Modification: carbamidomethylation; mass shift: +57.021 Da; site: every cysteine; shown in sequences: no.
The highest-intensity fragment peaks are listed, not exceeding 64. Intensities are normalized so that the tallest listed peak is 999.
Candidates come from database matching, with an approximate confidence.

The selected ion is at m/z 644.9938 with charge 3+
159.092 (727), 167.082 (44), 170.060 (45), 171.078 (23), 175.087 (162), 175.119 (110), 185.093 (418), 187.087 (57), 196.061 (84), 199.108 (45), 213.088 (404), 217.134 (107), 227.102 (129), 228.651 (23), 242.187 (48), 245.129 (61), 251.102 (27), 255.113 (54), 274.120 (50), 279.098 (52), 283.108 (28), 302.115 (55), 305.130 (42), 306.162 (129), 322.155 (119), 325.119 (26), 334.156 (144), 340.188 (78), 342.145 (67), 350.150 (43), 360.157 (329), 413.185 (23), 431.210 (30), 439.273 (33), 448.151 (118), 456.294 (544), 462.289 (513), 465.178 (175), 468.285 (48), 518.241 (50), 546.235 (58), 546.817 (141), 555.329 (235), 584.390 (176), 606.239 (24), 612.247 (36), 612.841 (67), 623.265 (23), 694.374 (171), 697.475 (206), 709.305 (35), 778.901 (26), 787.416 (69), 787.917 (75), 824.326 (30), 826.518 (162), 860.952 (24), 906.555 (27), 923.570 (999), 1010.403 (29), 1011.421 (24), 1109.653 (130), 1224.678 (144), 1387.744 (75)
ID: DPFWYDWPELKPIAR
Certainty: confident
Modified residues: none; Calculated monoisotopic mass: 1931.9570 Da; Error: +1.3 ppm; Cleavages seen: 11 of 14; Source protein: Myofilin variant A (778476, C3UZ72); Neutral mass: 1931.960 Da
Interpreted peaks: 175.119 -> y1, 456.294 -> y4, 228.651 -> y4++, 584.390 -> y5, 697.475 -> y6, 826.518 -> y7, 923.570 -> y8, 462.289 -> y8++, 1109.653 -> y9, 555.329 -> y9++, 1224.678 -> y10, 612.841 -> y10++, 1387.744 -> y11, 694.374 -> y11++, 787.416 -> y12++, 860.952 -> y13++, 213.088 -> b2, 360.157 -> b3, 546.235 -> b4, 709.305 -> b5, 824.326 -> b6, 1010.403 -> b7, 439.273 -> y4-NH3, 546.817 -> y9-NH3++, 778.901 -> y12-NH3++, 342.145 -> b3-H2O, 185.093 -> a2, 518.241 -> a4, 199.108 -> int. PE-CO, 217.134 -> int. PF-CO, 227.102 -> int. PE, 242.187 -> int. LK, 245.129 -> int. PF, 251.102 -> int. YD-CO, 274.120 -> int. DW-CO, 279.098 -> int. YD, 302.115 -> int. DW, 306.162 -> int. FW-CO, 322.155 -> int. WY-CO, 334.156 -> int. FW, 340.188 -> int. PEL, 350.150 -> int. WY, 413.185 -> int. WPE, 431.210 -> int. PFW, 465.178 -> int. WYD, 468.285 -> int. PELK, 612.247 -> int. FWYD, 159.092 -> imm. W, 787.917 -> y12++ isotope

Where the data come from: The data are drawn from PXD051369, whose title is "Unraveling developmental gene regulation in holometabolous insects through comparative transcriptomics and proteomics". The sample is from Bombyx mori. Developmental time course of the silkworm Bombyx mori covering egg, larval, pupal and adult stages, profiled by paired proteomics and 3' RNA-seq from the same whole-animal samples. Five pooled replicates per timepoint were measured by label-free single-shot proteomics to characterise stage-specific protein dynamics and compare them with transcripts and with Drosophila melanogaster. Conditions of this sample: material: whole animal; time: pupa, day 3 post-pupation; stage: pupa. The digest was prepared with trypsin. Tandem mass spectra were obtained on Orbitrap Exploris 480 by means of HCD fragmentation.